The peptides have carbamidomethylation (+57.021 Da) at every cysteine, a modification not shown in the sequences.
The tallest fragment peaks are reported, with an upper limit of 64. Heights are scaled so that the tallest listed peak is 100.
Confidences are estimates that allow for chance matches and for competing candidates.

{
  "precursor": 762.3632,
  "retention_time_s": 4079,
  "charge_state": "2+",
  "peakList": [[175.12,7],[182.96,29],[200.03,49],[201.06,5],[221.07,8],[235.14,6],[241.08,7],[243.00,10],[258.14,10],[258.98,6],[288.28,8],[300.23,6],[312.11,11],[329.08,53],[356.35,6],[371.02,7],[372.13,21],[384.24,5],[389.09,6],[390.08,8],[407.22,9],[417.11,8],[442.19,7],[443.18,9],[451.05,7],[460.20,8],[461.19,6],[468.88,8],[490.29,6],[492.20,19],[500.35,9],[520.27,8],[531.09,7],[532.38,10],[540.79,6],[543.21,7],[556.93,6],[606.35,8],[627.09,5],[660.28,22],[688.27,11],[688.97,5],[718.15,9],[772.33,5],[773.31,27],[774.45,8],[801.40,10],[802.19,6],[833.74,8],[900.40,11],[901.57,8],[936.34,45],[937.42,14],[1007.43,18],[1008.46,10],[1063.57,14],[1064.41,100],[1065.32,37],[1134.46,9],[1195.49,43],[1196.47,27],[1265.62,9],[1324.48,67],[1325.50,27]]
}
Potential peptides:
1. AQEMGAYLQDELR | near certain
Modifications: none; Mass error: +2.1 ppm; Bonds covered: 10 of 12; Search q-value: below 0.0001; Source protein: Acetylornithine aminotransferase (argD, D6GTY0); Stretches of unproven order: A1-Q2, Q9-D10
Peak assignments:
* 175.12 = y1 +R
* 288.28 = y2 +L
* 417.11 = y3 +E
* 660.28 = y5 +QD
* 773.31 = y6 +L
* 936.34 = y7 +Y
* 468.88 = y7++
* 1007.43 = y8 +A
* 1064.41 = y9 +G
* 1195.49 = y10 +M
* 1324.48 = y11 +E
* 200.03 = b2 +AQ
* 329.08 = b3 +E
* 460.20 = b4 +M
* 182.96 = b2-NH3
* 312.11 = b3-NH3
* 442.19 = b4-H2O
* 443.18 = b4-NH3
* 774.45 = y6 M+1
* 937.42 = y7 M+1
* 1008.46 = y8 M+1
* 1065.32 = y9 M+1
* 1196.47 = y10 M+1
* 1325.50 = y11 M+1

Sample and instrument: Taxonomy: Filifactor alocis. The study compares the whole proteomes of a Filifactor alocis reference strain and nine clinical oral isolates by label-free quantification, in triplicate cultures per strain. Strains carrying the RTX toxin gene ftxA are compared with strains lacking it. Sample conditions: material: cells; medium: fastidious anaerobe agar; time: 3 days; extract: tryptic digest (PreOmics iST). Enzyme: trypsin. Tandem mass spectra were obtained on Orbitrap Fusion by means of HCD fragmentation. Fragments were measured at unit resolution, so match them within 0.5 m/z.